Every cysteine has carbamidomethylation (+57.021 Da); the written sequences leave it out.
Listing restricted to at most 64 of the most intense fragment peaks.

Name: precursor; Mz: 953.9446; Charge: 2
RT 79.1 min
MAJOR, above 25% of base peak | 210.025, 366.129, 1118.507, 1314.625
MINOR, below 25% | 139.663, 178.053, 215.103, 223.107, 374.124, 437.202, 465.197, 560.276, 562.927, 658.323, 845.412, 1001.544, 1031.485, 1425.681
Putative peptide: SYDVQPVSADGLDEQQR
Reliability: 0.90
Elemental formula: C79H123N23O32; Intensity explained: 78%; Bond coverage: 7 of 16; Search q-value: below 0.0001; Protein: Putative aliphatic sulfonates-binding protein (PA2594, Q9I0P3); Location: 276-292; Organism: Pseudomonas aeruginosa; Precursor neutral mass: 1905.875 Da; Order taken from the database: S1-D3, P6-V7, A9-D10, G11-D13, E14-R17
Fragment ions: 560.276 = y4+ | 845.412 = y7+ +GLD | 1031.485 = y9+ +AD | 1118.507 = y10+ +S | 1314.625 = y12+ +PV | 366.129 = b3+ +SYD | 465.197 = b4+ +V | 223.107 = a2+ | 437.202 = a4+ | 215.103 = internal-DV

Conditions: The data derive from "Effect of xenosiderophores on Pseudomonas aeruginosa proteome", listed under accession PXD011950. This sample is of Pseudomonas aeruginosa PAO1 origin. Recorded for this sample: strain: PAO1; material: cell lysate; medium: iron-starvation medium. Protein cleavage by trypsin. MS instrument: Q Exactive.